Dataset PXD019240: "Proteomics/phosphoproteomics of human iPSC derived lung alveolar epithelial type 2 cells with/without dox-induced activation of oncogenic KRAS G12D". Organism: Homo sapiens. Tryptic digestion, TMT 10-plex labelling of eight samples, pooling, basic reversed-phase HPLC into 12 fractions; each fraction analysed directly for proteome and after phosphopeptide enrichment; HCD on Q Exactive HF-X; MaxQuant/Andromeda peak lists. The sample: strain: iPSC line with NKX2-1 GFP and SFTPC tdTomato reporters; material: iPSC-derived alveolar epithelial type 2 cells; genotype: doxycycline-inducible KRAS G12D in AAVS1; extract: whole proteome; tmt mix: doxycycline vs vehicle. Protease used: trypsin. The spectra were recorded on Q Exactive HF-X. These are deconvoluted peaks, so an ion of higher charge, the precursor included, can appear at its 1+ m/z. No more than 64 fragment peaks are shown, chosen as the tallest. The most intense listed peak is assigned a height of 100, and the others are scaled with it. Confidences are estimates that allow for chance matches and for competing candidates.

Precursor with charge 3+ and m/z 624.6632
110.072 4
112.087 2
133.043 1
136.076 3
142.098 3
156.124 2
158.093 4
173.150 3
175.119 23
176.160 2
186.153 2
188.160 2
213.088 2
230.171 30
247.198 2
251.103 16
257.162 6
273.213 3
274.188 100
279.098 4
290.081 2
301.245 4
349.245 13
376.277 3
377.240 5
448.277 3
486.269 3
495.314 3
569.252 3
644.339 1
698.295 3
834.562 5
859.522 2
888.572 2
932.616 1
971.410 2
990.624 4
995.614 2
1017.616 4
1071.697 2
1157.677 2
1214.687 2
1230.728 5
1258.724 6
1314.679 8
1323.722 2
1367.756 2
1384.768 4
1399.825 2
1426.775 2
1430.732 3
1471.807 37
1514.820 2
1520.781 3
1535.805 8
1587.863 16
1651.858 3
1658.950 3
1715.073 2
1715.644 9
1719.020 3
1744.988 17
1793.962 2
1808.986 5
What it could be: {"[+229.1629]-FAM[+15.9949]K[+229.1629]EM[+15.9949]GTPDVR": "99%"}
Modifications: a TMT 6/10/11-plex tag on the N-terminus, oxidation on M3, a TMT 6/10/11-plex tag on K4 and oxidation on M6
Error: -0.5 ppm
Matched intensity: 46%
Protein match: Large ribosomal subunit protein eL31 (RPL31, P62899)
Protein positions: 52-63
Taxon: Homo sapiens
Matched peaks: [(274.188, "y2"), (230.171, "tag ion"), (175.119, "y1"), (349.245, "a1"), (257.162, "y2-NH3"), (377.240, "b1"), (1017.616, "b5-CH4SO"), (158.093, "y1-NH3"), (486.269, "y4"), (448.277, "b2"), (888.572, "b4-CH4SO"), (112.087, "imm(R-NH3)"), (644.339, "y6")]